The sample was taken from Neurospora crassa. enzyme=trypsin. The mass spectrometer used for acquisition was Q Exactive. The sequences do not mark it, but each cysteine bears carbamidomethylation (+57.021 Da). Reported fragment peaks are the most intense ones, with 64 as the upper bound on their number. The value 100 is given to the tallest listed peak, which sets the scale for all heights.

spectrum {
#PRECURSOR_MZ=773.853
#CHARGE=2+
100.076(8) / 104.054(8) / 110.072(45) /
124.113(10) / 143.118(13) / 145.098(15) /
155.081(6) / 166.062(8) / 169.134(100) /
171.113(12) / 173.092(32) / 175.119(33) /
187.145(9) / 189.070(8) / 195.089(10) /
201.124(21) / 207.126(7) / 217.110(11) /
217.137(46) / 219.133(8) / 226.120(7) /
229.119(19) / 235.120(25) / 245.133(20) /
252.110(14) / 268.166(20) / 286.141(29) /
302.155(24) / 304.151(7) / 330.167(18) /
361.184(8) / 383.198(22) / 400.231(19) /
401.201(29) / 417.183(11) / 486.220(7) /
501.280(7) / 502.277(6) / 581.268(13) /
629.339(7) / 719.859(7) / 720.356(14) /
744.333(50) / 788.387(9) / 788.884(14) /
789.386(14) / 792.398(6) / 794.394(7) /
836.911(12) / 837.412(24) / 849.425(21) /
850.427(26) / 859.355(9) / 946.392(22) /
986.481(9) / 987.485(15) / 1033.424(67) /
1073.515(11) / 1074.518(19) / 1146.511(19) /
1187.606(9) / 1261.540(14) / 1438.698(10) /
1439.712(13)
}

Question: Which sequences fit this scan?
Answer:
- ATLDISSDYGYGER 0.99

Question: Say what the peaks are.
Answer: 175.119 y1 | 361.184 y3 | 581.268 y5 | 744.333 y6 | 859.355 y7 | 946.392 y8 | 1033.424 y9 | 1146.511 y10 | 1261.540 y11 | 173.092 b2 | 401.201 b4 | 155.081 b2-H2O | 268.166 b3-H2O | 383.198 b4-H2O | 145.098 a2 | 330.167 int TLD

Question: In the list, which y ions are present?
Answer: y1, y3, y5, y6, y7, y8, y9, y10 and y11.

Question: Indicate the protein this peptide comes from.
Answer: FK506-binding protein 1B (fkr-3, Q6M981), residues 78 to 91.

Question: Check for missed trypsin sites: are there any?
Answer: No site was missed.

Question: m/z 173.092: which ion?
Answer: At m/z 173.092 the ion is b2, which denotes the first 2 residues (AT), charge 1+.